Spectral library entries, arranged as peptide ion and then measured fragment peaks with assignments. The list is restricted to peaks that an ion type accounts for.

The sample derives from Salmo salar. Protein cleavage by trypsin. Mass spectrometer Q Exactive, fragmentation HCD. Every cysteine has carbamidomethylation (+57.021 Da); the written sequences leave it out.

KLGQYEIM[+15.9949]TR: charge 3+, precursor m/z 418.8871
101.07 4 (immonium Q)
102.06 31 (immonium E)
112.09 2 (immonium R-NH3)
136.08 100 (immonium Y)
141.10 5 (b3-H2O²⁺)
158.09 5 (y1-NH3)
175.12 17 (y1)
203.10 9 (y3-H2O²⁺)
224.18 3 (b2-H2O)
242.18 3 (b2)
258.15 3 (y2-H2O)
259.14 4 (y2-NH3)
268.65 4 (y4²⁺)
276.17 22 (y2)
299.17 4 (internal LGQ)
299.21 3 (b3)
349.15 3 (internal GQY)
359.20 33 (y3-CH4SO)
410.24 15 (b4-NH3)
423.20 35 (y3)
427.26 11 (b4)
472.29 34 (y4-CH4SO)
478.19 3 (internal GQYE)
536.28 31 (y4)
562.33 4 (a5)
573.30 6 (b5-NH3)
590.33 14 (b5)
601.33 9 (y5-CH4SO)
647.32 8 (y5-H2O)
665.33 6 (y5)
702.34 3 (b6-NH3)
719.37 8 (b6)
How sure: 0.99